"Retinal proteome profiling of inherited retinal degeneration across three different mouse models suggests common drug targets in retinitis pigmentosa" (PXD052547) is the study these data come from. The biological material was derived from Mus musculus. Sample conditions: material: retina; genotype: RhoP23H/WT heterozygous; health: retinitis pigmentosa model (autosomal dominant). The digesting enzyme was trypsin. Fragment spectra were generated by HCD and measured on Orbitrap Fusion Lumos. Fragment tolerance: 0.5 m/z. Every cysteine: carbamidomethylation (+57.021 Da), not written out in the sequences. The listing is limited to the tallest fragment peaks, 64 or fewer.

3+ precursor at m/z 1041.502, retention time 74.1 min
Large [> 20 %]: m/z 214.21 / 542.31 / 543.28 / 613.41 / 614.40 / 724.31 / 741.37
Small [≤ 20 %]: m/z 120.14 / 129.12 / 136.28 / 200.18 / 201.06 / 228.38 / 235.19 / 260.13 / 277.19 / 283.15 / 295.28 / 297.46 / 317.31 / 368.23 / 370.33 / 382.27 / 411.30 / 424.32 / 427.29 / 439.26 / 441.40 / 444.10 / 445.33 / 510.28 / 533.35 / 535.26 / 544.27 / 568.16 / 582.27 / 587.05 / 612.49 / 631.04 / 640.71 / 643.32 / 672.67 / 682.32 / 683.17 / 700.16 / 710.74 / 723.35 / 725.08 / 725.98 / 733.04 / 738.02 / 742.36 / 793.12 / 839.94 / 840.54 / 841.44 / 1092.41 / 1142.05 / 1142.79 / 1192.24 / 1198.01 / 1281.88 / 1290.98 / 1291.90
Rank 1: no peptide assigned